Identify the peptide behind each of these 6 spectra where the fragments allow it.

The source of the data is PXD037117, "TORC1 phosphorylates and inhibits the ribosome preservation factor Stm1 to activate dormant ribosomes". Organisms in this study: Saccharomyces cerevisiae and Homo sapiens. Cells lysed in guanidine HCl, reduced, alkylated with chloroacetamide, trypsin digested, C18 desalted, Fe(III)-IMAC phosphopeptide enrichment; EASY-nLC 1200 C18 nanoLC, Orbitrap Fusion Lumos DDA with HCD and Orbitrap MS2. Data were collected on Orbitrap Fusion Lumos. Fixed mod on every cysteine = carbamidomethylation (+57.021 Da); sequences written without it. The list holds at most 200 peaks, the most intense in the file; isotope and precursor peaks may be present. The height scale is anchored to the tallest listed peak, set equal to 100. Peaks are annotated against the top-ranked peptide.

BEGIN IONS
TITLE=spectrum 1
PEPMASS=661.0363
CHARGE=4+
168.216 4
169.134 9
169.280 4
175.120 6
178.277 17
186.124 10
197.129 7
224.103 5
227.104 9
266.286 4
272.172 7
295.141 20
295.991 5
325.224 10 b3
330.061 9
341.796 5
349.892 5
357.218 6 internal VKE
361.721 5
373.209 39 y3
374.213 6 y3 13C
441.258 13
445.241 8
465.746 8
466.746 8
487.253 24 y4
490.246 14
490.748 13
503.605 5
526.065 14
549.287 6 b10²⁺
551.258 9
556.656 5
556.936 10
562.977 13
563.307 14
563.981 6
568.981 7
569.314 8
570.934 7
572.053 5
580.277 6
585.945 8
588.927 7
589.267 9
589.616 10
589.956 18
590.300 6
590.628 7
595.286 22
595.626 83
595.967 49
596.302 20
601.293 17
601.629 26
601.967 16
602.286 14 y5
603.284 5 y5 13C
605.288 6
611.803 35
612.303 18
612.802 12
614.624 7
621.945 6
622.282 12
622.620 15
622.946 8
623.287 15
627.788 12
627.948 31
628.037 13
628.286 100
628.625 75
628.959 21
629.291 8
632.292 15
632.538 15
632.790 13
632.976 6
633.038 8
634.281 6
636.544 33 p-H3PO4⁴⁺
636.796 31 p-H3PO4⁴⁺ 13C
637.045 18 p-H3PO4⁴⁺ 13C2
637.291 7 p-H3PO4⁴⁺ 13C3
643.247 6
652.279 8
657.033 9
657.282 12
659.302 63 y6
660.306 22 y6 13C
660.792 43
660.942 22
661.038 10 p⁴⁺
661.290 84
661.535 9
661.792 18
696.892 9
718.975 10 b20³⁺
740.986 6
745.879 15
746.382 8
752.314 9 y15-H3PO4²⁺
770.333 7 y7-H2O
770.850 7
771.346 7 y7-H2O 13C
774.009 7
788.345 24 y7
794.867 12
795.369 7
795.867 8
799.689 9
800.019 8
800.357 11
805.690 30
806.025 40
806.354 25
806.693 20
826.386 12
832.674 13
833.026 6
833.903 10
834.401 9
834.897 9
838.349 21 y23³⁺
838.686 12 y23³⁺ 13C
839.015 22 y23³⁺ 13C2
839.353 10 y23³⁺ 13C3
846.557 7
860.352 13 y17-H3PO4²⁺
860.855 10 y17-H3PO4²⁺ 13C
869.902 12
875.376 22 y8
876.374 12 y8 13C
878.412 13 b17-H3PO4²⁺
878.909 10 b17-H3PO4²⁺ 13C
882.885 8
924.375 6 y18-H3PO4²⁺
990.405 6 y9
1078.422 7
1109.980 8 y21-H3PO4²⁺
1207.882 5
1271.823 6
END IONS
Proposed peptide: KPVKENQSEGKGS(ph)DSDSEGDNPEK [about even] or KPVKENQSEGKGSDS(ph)DSEGDNPEK [less likely] or KPVKENQS(ph)EGKGSDSDSEGDNPEK [less likely]
Localization is not certain.

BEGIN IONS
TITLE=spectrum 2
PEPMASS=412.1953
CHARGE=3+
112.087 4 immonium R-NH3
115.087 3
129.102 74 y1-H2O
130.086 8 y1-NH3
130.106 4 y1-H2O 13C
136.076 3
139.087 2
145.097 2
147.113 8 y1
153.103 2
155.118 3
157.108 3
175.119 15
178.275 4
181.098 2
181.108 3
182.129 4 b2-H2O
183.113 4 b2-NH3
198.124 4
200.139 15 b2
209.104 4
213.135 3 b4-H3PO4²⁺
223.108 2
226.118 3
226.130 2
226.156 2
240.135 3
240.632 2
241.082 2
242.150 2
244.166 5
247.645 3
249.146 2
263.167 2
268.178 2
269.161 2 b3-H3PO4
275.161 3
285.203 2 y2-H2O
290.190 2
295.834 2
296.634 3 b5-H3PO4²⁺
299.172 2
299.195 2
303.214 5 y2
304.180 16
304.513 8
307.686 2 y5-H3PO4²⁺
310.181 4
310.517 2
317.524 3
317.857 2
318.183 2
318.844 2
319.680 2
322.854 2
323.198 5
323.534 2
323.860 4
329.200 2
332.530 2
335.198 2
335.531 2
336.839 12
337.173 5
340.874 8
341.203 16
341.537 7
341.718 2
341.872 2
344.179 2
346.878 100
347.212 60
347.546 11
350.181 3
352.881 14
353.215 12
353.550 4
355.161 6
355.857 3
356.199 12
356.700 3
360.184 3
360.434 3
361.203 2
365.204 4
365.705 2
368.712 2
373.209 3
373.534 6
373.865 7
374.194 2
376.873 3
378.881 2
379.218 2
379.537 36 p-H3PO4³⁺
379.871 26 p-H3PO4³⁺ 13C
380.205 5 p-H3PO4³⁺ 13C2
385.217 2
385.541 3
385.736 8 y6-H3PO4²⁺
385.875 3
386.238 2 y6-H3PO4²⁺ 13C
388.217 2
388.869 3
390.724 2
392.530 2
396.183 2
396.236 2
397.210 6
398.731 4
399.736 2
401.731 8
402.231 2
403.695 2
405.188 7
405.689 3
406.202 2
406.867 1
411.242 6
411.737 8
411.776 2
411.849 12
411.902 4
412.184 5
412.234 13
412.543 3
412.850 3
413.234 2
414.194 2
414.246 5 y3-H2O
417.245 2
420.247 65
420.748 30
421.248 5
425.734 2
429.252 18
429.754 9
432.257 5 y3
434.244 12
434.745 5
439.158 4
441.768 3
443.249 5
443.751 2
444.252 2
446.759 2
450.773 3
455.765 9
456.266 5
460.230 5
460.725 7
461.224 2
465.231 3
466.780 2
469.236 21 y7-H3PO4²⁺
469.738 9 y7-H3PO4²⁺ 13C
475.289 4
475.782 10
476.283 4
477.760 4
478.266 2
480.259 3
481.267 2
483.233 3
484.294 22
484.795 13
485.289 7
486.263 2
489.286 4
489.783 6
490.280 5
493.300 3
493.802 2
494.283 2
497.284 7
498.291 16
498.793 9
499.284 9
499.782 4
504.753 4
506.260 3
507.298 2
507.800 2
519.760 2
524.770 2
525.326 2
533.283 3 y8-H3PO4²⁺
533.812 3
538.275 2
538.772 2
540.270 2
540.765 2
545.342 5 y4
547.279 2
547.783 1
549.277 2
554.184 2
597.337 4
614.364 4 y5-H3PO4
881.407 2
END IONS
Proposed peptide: AKS(ph)RS(ph)LERK [almost certain]
Error: +0.7 ppm

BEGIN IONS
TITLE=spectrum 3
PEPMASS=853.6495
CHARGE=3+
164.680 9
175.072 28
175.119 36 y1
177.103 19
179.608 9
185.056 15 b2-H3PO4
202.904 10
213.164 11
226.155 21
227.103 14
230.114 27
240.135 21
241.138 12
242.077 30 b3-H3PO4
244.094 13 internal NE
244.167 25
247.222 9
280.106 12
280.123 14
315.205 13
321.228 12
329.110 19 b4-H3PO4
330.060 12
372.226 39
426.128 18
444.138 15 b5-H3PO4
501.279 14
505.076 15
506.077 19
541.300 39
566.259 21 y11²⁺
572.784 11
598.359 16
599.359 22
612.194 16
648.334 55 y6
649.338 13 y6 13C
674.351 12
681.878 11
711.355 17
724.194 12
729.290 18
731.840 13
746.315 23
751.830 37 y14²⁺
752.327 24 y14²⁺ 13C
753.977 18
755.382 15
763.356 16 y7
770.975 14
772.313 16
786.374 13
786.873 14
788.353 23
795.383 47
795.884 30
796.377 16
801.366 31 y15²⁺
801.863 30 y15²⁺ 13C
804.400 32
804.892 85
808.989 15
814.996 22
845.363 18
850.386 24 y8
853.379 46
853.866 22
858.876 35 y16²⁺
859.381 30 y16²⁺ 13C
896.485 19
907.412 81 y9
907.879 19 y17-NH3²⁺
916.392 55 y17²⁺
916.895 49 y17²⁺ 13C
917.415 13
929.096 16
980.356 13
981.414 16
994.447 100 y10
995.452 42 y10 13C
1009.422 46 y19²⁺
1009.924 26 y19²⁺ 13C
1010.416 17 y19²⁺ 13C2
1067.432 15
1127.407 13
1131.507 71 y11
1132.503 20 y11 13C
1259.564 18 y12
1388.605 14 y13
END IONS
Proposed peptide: DS(ph)GSDGEDDVNEQHSGSDTGSVER [more likely than not] or DSGS(ph)DGEDDVNEQHSGSDTGSVER [less likely]
Localization is not certain.

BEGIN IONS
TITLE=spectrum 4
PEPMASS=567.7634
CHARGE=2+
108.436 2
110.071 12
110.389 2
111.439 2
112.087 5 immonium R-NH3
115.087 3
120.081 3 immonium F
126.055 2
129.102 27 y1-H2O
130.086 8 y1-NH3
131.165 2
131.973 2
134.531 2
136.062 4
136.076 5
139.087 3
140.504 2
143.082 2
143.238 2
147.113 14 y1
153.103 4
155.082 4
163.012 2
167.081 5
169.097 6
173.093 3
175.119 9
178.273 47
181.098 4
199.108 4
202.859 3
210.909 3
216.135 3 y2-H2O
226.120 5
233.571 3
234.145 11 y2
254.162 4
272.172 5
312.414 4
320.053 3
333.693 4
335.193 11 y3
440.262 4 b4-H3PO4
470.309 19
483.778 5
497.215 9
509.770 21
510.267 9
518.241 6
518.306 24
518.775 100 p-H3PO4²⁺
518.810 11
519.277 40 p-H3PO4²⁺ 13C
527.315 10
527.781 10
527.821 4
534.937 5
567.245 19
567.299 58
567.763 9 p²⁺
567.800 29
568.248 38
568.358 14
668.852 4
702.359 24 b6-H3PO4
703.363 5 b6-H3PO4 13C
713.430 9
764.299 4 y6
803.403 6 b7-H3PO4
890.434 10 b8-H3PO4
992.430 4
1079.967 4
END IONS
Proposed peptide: RTLS(ph)FDTSK [highly likely] or RT(ph)LSFDTSK [less likely]
Localization is not certain.
Error: +0.4 ppm

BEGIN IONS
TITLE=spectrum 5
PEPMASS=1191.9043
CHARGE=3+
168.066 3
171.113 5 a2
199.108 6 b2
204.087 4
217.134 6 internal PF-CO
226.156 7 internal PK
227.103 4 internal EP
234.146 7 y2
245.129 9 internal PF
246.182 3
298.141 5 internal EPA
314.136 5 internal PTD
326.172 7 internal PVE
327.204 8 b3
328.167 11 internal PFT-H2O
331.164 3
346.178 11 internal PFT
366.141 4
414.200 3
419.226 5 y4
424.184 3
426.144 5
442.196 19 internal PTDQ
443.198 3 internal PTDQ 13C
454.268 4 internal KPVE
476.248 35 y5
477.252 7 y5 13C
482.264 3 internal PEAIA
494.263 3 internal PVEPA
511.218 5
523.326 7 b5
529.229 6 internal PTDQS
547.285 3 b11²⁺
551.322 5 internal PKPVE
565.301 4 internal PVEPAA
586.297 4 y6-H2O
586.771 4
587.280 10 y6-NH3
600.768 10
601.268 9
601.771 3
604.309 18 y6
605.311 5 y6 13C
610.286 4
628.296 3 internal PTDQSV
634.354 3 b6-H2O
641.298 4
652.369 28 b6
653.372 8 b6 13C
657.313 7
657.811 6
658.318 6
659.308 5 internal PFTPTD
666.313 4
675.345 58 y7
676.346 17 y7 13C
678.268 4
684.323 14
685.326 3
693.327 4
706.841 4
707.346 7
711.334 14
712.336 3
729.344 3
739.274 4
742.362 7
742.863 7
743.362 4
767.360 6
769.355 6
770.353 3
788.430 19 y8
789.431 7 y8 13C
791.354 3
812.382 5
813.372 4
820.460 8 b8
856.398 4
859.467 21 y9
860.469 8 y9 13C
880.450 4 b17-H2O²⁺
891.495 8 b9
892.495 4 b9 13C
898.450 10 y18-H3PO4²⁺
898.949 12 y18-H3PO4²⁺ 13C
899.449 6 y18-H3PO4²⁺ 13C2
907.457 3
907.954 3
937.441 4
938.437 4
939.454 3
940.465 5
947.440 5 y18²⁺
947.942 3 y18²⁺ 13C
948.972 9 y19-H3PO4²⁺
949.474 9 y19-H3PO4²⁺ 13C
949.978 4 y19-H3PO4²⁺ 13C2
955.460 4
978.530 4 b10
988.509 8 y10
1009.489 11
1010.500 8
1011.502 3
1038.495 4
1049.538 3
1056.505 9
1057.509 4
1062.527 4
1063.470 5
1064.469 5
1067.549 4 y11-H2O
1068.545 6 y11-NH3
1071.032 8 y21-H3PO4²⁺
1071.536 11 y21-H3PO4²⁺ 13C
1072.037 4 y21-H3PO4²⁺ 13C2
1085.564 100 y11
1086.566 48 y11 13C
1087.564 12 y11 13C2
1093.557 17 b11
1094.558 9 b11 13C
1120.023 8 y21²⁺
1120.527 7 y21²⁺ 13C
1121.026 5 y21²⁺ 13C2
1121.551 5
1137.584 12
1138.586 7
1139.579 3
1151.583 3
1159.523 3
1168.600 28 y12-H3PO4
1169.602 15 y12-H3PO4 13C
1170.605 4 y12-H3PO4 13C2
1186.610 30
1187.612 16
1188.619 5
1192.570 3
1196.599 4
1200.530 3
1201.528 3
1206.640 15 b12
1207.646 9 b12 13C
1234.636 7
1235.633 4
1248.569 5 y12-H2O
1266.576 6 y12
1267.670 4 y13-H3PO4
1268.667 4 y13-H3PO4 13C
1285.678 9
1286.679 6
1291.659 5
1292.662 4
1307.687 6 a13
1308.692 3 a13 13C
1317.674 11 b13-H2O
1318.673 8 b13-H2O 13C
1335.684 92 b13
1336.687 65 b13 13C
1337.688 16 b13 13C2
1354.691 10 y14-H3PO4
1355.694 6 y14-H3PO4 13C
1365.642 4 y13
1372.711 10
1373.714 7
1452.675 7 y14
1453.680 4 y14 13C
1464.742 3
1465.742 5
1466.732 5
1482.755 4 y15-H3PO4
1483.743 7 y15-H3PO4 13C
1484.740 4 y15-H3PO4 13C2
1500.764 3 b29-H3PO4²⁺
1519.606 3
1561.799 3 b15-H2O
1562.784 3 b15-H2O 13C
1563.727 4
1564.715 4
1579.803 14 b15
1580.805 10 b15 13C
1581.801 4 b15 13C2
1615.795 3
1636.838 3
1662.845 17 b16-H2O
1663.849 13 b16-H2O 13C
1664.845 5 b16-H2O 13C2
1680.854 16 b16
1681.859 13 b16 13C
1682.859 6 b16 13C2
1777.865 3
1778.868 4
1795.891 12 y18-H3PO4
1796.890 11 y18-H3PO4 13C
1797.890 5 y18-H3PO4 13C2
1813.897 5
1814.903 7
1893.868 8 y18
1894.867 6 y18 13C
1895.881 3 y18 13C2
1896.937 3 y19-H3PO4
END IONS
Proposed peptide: TPKPVEPAASDLEPFTPTDQSVT(ph)PEAIAQGGQSK [more likely than not] or TPKPVEPAASDLEPFTPTDQS(ph)VTPEAIAQGGQSK [less likely] or TPKPVEPAASDLEPFTPT(ph)DQSVTPEAIAQGGQSK [less likely]
Localization is not certain.

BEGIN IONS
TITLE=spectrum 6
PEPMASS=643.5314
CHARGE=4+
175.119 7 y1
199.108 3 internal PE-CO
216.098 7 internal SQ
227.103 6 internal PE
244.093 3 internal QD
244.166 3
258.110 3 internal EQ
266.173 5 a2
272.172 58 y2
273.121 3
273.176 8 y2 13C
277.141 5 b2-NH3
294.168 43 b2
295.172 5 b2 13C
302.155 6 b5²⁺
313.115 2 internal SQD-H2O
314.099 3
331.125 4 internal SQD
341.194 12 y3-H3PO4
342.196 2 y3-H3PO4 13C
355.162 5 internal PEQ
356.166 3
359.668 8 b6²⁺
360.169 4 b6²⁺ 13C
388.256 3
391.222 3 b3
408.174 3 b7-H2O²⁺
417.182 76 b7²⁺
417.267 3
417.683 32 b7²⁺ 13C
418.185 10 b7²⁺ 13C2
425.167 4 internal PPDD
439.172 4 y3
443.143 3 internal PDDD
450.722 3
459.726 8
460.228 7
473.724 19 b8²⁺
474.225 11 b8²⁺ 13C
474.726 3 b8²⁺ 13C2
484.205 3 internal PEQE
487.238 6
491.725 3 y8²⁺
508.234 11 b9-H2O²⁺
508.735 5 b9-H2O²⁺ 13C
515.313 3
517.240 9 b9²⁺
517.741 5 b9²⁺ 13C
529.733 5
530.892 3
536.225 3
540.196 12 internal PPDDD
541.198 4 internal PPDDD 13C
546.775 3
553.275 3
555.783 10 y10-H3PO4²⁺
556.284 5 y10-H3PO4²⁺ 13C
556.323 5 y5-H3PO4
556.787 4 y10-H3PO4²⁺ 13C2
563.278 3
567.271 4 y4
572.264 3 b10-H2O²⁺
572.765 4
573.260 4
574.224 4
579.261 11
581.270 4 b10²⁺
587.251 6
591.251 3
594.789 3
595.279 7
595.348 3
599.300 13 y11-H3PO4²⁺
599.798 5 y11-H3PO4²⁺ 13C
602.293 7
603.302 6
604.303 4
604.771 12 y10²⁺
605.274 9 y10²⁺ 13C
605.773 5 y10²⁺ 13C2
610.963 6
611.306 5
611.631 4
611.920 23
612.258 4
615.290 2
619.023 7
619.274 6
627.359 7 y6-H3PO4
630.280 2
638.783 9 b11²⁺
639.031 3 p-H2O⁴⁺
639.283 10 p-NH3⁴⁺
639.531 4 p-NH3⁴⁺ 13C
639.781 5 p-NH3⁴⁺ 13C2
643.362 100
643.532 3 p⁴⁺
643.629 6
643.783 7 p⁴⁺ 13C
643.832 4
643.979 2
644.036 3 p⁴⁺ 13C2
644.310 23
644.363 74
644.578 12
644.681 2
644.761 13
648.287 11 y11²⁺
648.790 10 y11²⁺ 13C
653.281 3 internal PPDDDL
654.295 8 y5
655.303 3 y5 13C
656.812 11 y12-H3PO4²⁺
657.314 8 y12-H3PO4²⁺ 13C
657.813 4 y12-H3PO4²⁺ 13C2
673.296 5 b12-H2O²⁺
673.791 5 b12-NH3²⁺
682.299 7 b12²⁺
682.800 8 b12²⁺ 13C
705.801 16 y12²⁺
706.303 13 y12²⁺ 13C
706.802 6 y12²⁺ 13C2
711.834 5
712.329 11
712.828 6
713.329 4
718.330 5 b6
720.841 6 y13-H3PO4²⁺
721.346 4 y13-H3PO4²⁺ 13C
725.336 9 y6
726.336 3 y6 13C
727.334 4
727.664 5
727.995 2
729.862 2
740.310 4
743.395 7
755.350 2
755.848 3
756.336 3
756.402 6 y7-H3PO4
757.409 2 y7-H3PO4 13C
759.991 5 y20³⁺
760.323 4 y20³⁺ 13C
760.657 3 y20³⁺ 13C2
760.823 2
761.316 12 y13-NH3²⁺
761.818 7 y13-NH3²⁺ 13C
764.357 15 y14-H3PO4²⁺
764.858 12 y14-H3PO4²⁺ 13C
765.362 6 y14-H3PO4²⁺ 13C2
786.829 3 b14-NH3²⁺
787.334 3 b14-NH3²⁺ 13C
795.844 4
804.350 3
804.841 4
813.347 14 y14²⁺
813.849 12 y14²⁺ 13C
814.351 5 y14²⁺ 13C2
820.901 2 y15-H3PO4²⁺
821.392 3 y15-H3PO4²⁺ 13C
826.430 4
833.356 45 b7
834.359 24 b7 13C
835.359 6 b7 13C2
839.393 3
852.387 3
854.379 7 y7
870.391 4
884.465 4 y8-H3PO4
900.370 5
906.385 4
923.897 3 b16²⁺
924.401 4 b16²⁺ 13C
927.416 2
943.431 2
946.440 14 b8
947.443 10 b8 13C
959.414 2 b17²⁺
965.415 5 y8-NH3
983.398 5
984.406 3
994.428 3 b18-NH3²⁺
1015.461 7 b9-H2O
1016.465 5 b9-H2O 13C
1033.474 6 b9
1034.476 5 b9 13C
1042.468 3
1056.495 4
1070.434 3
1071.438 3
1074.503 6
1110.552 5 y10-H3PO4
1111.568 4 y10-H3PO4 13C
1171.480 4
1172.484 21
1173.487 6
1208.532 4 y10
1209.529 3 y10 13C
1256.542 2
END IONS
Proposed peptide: RHPPDDDLSQDSPEQEASKS(ph)PR [almost certain]
Error: -2.7 ppm